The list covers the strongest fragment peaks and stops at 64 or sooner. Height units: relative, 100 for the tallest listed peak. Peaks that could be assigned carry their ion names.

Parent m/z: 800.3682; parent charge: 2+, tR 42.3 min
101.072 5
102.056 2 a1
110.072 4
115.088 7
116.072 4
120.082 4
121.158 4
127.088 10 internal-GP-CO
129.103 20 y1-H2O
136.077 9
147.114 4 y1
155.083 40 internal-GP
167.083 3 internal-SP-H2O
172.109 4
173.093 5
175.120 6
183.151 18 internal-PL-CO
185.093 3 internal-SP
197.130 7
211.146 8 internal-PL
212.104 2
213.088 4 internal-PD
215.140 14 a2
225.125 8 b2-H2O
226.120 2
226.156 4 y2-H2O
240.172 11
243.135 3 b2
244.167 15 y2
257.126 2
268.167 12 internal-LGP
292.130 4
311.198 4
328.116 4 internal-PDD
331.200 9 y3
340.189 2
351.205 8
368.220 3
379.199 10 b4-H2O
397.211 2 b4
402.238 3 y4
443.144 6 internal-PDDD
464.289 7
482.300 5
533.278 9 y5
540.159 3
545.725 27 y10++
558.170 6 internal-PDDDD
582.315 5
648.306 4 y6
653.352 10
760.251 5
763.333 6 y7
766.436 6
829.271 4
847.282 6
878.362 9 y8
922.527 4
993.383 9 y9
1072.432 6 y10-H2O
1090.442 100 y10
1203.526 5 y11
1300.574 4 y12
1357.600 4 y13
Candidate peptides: {"ELGPLPDDDDMASPK": "very strong"}
Elemental formula: C67H106N16O27S; Calculated mass: 1598.7134 Da; Bonds covered: 13 of 14; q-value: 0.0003; Protein: Protein polybromo-1 (PBRM1, Q86U86); Position in protein: 624-638; Organism: Homo sapiens; Observed mass: 1598.722 Da; Order not fixed by the main ion series: E1-L2

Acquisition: The sample under study is from Homo sapiens. The sample: treatment: BRG1 immunoprecipitation; extract: chromatin-bound proteins (RIME); method: Q Exactive HF, data-dependent MS2, label-free. The sample was digested using trypsin. The experiment used HCD for fragmentation.